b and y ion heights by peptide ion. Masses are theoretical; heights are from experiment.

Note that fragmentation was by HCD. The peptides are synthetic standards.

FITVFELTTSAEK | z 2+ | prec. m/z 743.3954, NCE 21
	(147.113 5) (y1)
	(261.160 49) (b2)
	(276.155 5) (y2)
	(347.193 11) (y3)
	(362.207 32) (b3)
	(434.225 11) (y4)
	(461.276 18) (b4)
	(513.261 4) (y9(2+))
	(535.272 14) (y5)
	(562.795 1) (y10(2+))
	(608.344 7) (b5)
	(613.319 17) (y11(2+))
	(636.320 26) (y6)
	(669.861 2) (y12(2+))
	(737.387 8) (b6)
	(749.404 21) (y7)
	(850.471 6) (b7)
	(878.447 35) (y8)
	(951.519 4) (b8)
	(1025.515 100) (y9)
	(1052.566 1) (b9)
	(1124.583 29) (y10)
	(1139.598 1) (b10)
	(1210.635 1) (b11)
	(1225.631 98) (y11)
	(1338.715 1) (y12)
	(1339.678 2) (b12)

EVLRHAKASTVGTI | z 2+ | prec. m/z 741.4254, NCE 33
	(132.102 9) (y1)
	(229.118 12) (b2)
	(233.150 23) (y2)
	(290.171 9) (y3)
	(417.751 11) (b7(2+))
	(453.269 16) (b8(2+))
	(496.785 17) (b9(2+))
	(498.303 27) (b4)
	(547.309 40) (b10(2+))
	(596.844 100) (b11(2+))
	(625.354 32) (b12(2+))
	(627.370 7) (y12(2+))
	(635.362 28) (b5)
	(675.878 56) (b13(2+))
	(676.904 8) (y13(2+))
	(706.399 46) (b6)
	(776.451 9) (y8)
	(834.494 33) (b7)
	(847.488 7) (y9)
	(905.532 28) (b8)
	(992.564 14) (b9)
	(1093.611 13) (b10)
	(1192.680 14) (b11)
	(1249.701 10) (b12)

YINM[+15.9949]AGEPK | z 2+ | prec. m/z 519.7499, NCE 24
	(147.113 1) (y1)
	(244.166 24) (y2)
	(277.155 27) (b2)
	(324.655 1) (y6(2+))
	(373.208 1) (y3)
	(381.676 13) (y7(2+))
	(391.198 5) (b3)
	(430.230 7) (y4)
	(438.218 6) (y8(2+))
	(501.267 10) (y5)
	(538.233 3) (b4)
	(609.270 2) (b5)
	(648.302 8) (y6)
	(666.292 1) (b6)
	(762.345 100) (y7)
	(795.334 7) (b7)
	(875.429 8) (y8)

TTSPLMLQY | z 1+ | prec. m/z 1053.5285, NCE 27
	(203.103 2) (b2)
	(290.135 3) (b3)
	(310.140 23) (y2)
	(387.187 9) (b4)
	(423.224 14) (y3)
	(500.271 32) (b5)
	(554.264 14) (y4)
	(631.312 44) (b6)
	(667.348 2) (y5)
	(744.396 43) (b7)
	(764.401 100) (y6)
	(851.433 20) (y7)
	(872.455 21) (b8)

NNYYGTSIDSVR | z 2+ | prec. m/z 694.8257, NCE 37
	(175.119 41) (y1)
	(229.093 95) (b2)
	(274.187 6) (y2)
	(361.219 61) (y3)
	(392.156 41) (b3)
	(476.246 18) (y4)
	(589.330 9) (y5)
	(676.362 28) (y6)
	(777.410 16) (y7)
	(834.432 100) (y8)
	(997.495 86) (y9)
	(1160.558 26) (y10)
	(1274.601 2) (y11)

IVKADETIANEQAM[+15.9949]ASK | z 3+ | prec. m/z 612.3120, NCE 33
	(147.113 19) (y1)
	(213.160 15) (b2)
	(234.145 21) (y2)
	(305.182 24) (y3)
	(341.255 2) (b3)
	(379.208 11) (b7(2+))
	(412.292 7) (b4)
	(435.750 2) (b8(2+))
	(447.703 2) (y8(2+))
	(452.217 28) (y4)
	(483.221 2) (y9(2+))
	(523.254 63) (y5)
	(527.319 10) (b5)
	(592.812 5) (b11(2+))
	(651.313 46) (y6)
	(656.361 17) (b6)
	(757.409 100) (b7)
	(780.356 42) (y7)
	(811.888 2) (y15(2+))
	(870.493 27) (b8)
	(894.399 65) (y8)
	(941.530 12) (b9)
	(965.436 51) (y9)
	(1055.573 5) (b10)